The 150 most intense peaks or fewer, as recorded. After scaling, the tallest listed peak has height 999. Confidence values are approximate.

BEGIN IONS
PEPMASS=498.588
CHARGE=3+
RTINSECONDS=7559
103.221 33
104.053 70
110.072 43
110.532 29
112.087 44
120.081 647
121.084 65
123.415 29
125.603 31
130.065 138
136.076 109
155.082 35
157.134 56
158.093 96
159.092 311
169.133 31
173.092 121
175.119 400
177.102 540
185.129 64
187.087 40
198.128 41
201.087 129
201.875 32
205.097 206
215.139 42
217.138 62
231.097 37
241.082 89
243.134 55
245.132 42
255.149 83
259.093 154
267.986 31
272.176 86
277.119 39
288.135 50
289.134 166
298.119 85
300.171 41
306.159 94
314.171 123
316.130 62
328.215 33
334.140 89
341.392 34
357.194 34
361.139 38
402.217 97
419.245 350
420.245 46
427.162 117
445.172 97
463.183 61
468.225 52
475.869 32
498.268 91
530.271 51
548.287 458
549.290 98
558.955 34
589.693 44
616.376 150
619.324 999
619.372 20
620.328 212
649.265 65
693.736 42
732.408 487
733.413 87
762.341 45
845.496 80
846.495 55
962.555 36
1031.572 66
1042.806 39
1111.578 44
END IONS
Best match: GFEEWLLAELMR [99%]
Modified residues: none
Formula: C69H104N16O19S
Calculated mass: 1492.7384 Da
Explained intensity: 82%
Neutral mass: 1492.742 Da
Ions assigned:
104.053  M immonium
112.087  R-NH3 immonium
120.081  F immonium
121.084  F immonium isotope
157.134  int LA-CO
158.093  y1-NH3
159.092  W immonium
173.092  int AE-CO
175.119  y1
177.102  a2
185.129  int LA
187.087  b2-H2O
201.087  int AE
205.097  b2
215.139  int EL-CO
217.138  int LM-CO
231.097  int EE-CO
241.082  int EE-H2O
243.134  int EL
245.132  int LM
259.093  int EE
272.176  int WL-CO
277.119  int FE
289.134  y2-NH3
300.171  int WL
306.159  y2
314.171  int LAE
316.130  b3-H2O
334.140  b3
402.217  y3-NH3
419.245  y3
420.245  y3 isotope
445.172  b4-H2O
463.183  b4
530.271  y4-H2O
548.287  y4
549.290  y4 isotope
619.324  y5
620.328  y5 isotope
649.265  b5
732.408  y6
733.413  y6 isotope
762.341  b6
845.496  y7
846.495  y7 isotope
1031.572  y8

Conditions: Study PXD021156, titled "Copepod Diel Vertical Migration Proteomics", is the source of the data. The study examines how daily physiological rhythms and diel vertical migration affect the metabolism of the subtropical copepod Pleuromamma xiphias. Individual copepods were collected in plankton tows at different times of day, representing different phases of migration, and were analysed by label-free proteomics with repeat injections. Sample conditions: organism: Pleuromamma xiphias; material: whole body (single copepod); setting: open ocean, subtropical Atlantic, plankton tow. Digested with trypsin. Setup: Q Exactive, HCD.